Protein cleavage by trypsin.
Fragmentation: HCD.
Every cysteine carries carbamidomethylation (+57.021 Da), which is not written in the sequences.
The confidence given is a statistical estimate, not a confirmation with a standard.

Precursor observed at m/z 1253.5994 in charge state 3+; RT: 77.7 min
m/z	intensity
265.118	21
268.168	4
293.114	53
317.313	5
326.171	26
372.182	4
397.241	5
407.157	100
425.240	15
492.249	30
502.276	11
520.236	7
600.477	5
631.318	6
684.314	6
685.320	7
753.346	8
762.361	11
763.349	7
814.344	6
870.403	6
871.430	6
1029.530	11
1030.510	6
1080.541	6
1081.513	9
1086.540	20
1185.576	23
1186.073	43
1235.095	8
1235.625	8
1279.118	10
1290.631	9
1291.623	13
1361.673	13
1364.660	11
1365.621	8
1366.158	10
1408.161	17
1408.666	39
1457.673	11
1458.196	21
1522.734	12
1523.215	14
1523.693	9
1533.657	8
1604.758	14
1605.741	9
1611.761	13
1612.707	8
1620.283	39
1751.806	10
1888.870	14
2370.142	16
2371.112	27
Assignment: YENIPVEVSGDSVPAAIEHFNEAGFGPAVMENVNR, probability 99%
Formula: C165H248N44O55S
Mass error: +2.2 ppm
Explained intensity: 70%
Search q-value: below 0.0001
Peak annotations: a2 (265.118) | internal VPA (268.168) | b2 (293.114) | internal PVE (326.171) | b3 (407.157) | internal PVEV (425.240) | a4 (492.249) | y4 (502.276) | b4 (520.236) | y5 (631.318) | y6 (762.361) | y9 (1029.530) | y10 (1086.540) | y22^2+ (1185.576) | y22^2+ isotope (1186.073) | b23^2+ (1235.095) | y12 (1290.631) | y13 (1361.673) | y26^2+ (1364.660) | y27^2+ (1408.161) | y27^2+ isotope (1408.666) | y15 (1604.758) | b16-17 (1611.761) | y31^2+ (1620.283) | y16 (1751.806) | y17 (1888.870) | y22 (2370.142)